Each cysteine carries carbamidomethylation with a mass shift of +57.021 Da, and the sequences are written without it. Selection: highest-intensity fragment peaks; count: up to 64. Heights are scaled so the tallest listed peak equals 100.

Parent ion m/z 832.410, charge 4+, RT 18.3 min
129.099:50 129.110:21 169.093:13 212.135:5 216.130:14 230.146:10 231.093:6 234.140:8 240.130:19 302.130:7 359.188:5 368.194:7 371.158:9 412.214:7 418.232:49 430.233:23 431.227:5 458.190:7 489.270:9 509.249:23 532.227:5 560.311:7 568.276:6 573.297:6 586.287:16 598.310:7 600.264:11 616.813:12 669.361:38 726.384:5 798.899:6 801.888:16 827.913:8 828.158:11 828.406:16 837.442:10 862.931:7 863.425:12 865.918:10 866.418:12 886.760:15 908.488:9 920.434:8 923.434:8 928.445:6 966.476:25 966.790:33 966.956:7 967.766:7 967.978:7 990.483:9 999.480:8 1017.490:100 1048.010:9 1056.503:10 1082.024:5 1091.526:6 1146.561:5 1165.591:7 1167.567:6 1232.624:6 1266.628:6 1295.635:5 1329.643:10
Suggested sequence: KTEAPAAPAAQETKSDGAPASDSKPGSSEAAPSSK, 99%
Calculated mass: 3325.5910 Da; Explained intensity: 67%; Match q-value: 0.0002; Protein match: Brain acid soluble protein 1 (BASP1, P80723); Position in protein: 150-184; Species: Homo sapiens
Matched peaks:
mz,ion
418.232,y4
489.270,y5
560.311,y6
863.425,y9
920.434,y10
1017.490,y11
509.249,y11++
573.297,y12++
1232.624,y13
616.813,y13++
801.888,y17++
865.918,y19++
923.434,y20++
966.956,y21++
1329.643,y28++
886.760,y28+++
966.476,y31+++
359.188,b3
430.233,b4
669.361,b7
837.442,b9
908.488,b10
1165.591,b12
1266.628,b13
798.899,b16++
862.931,b18++
990.483,b21++
1048.010,b22++
1091.526,b23++
999.480,y11-H2O
828.406,y18-H2O++
412.214,b4-H2O
1146.561,b24-H2O++
827.913,parent-H2O++++
828.158,parent-NH3++++
368.194,PAAQ internal
371.158,PASD internal
458.190,PASDS internal
586.287,PASDSK internal
866.418,y19++ isotope

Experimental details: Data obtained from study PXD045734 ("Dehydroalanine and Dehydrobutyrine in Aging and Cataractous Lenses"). This sample is of Homo sapiens origin. Sample details: material: lens fiber cells; extract: urea-insoluble fraction. Proteolysis: trypsin. MS2 spectra: HCD, acquired on Q Exactive.